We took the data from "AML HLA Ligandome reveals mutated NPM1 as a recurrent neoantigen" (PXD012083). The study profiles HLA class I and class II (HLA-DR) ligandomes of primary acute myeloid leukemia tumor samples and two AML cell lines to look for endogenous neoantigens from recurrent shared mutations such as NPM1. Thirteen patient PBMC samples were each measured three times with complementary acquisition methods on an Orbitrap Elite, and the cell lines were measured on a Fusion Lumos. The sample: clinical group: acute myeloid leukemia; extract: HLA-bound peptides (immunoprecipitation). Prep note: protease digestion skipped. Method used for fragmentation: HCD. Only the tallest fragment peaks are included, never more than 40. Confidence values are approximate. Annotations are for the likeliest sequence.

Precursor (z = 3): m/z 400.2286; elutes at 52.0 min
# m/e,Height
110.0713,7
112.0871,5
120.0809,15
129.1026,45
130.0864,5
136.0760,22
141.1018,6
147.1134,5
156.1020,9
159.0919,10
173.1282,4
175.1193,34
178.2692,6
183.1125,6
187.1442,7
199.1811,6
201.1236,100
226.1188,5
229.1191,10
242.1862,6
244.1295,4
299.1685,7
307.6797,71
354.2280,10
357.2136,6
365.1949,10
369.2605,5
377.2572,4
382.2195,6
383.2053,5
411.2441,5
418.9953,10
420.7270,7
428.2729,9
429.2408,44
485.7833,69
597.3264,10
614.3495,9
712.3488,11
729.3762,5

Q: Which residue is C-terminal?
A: Residue: arginine (R).

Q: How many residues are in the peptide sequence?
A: The peptide is 9 residues long.

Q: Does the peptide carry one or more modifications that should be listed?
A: None to report.

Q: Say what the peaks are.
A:
- 112.0871: imm. R-NH3
- 159.0919: imm. W
- 175.1193: y(1)
- 201.1236: a(2)
- 229.1191: b(2)
- 242.1862: int(IK)
- 244.1295: int(KD)
- 299.1685: y(4)-NH3²⁺
- 307.6797: y(4)²⁺
- 357.2136: int(IKD)
- 365.1949: y(5)²⁺
- 411.2441: y(3)-NH3
- 420.7270: y(6)-NH3²⁺
- 428.2729: y(3)
- 429.2408: y(6)²⁺
- 485.7833: y(7)²⁺
- 597.3264: y(4)-NH3
- 614.3495: y(4)
- 712.3488: y(5)-NH3
- 729.3762: y(5)

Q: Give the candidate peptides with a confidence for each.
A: DIIKDWPRR
Certainty: 99%
Next best: nothing close

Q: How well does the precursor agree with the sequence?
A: By calculation the m/z is 400.2279, which means an error of +1.8 ppm.

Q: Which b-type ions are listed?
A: b2.

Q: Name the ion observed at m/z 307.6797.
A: Identity of m/z 307.6797: y(4)²⁺ - the last 4 residues (WPRR), charge 2+.